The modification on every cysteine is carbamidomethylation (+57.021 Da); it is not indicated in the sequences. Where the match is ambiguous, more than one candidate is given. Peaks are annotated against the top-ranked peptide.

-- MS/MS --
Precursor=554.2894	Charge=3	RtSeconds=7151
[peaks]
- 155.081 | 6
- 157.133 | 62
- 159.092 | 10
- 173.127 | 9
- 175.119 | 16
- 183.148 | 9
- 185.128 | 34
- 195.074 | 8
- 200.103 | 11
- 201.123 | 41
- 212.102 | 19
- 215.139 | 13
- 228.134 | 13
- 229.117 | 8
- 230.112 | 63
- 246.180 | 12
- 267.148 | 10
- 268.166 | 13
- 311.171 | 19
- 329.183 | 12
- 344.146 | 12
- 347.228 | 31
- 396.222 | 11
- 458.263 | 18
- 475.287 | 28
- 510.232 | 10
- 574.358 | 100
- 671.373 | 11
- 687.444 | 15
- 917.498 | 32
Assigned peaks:
- a2, 157.133
- internal TV-CO, 173.127
- b2, 185.128
- internal AQ, 200.103
- internal TV, 201.123
- internal TQ-H2O, 212.102
- internal LT, 215.139
- internal VQ, 228.134
- internal DI, 229.117
- internal TQ, 230.112
- y2, 246.180
- b3-H2O, 268.166
- internal VQT-H2O, 311.171
- internal VQT, 329.183
- internal DDI, 344.146
- y3, 347.228
- b4-H2O, 396.222
- y4-NH3, 458.263
- y4, 475.287
- y5, 574.358
- y6, 687.444
- y8, 917.498
ID: ALTQMAQDDIVQTVK
Probability: 99%
Runners-up: none in contention
PTMs: none | Elemental formula: C70H121N19O25S | Share of listed intensity explained: 88% | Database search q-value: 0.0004 | Protein: NADH-quinone oxidoreductase subunit F (nuoF, Q9I0J7) | Protein positions: 49-63 | Protein's organism: Pseudomonas aeruginosa | Precursor neutral mass: 1659.846 Da

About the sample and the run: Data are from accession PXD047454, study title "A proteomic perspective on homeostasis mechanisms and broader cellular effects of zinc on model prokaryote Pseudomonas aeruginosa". Species: Pseudomonas aeruginosa PAO1. Recorded for this sample: material: cells; medium: M9 minimal medium; time: 16 h (mid-log phase). Cleavage enzyme: trypsin. Mass spectrometer: Q Exactive.